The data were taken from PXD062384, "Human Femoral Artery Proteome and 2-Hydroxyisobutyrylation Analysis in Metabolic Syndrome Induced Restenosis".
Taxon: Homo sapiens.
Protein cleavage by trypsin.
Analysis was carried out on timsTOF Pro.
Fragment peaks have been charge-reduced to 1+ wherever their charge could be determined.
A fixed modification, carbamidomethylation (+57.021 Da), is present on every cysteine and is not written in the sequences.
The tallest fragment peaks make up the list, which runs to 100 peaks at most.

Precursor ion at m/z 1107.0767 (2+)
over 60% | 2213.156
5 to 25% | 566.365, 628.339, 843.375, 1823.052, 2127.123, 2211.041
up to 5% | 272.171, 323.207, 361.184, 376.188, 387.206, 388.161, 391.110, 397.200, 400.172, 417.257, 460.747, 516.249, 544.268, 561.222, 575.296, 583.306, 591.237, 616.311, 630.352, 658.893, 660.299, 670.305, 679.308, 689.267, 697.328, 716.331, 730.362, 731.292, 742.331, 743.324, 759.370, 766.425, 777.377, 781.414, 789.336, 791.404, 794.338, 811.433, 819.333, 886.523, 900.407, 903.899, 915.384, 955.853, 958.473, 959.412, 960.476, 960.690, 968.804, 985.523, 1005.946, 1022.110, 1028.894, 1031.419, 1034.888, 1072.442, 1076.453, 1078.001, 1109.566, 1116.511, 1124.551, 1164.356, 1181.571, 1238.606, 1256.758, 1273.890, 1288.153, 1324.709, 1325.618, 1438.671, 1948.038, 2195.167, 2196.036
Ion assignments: none made
Possible peptides: no reliable match
Precursor neutral mass: 2212.139 Da